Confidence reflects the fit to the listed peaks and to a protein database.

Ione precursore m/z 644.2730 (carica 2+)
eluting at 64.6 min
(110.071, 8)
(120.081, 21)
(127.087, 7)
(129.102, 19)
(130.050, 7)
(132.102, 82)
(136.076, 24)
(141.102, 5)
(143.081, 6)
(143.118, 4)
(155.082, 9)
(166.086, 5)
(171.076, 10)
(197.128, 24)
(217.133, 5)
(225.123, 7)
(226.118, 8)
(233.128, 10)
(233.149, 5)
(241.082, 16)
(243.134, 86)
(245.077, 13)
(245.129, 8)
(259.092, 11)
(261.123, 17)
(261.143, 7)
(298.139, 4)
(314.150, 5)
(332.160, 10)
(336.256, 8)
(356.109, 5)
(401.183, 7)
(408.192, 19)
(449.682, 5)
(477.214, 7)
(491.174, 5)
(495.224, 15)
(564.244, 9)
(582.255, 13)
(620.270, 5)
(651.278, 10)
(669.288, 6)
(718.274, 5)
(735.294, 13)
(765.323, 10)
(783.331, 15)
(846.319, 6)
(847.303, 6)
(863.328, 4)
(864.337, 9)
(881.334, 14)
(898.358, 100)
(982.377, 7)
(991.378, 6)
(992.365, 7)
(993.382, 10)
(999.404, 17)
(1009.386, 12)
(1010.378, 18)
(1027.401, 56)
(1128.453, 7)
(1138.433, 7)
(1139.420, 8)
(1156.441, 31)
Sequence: PYFSSSNDEEL (favoured, 70%); or YPFSSSNDEEL (outside chance, 5%)
Two adjacent residues could be the other way round.
Labelled peaks for the first candidate: 132.10 -> y1 | 261.14 -> y2 | 261.12 -> b2 | 408.19 -> b3 | 495.22 -> b4 | 582.26 -> b5 | 669.29 -> b6 | 783.33 -> b7 | 898.36 -> b8 | 1027.40 -> b9 | 1156.44 -> b10 | 243.13 -> y2-H2O | 863.33 -> y8-NH3 | 477.21 -> b4-H2O | 564.24 -> b5-H2O | 651.28 -> b6-H2O | 765.32 -> b7-H2O | 881.33 -> b8-NH3 | 1009.39 -> b9-H2O | 1010.38 -> b9-NH3 | 1138.43 -> b10-H2O | 1139.42 -> b10-NH3 | 233.13 -> a2 | 999.40 -> a9 | 1128.45 -> a10 | 241.08 -> int EE-H2O | 245.08 -> int DE | 259.09 -> int EE | 120.08 -> imm F | 136.08 -> imm Y

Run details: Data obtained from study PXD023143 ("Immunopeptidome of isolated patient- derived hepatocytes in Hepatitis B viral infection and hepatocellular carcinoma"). Source organism: Homo sapiens. Sample conditions: extract: HLA-I bound peptides (immunoprecipitation). The experiment did not involve protease digestion of the sample. These are HCD spectra acquired on Orbitrap Fusion Lumos.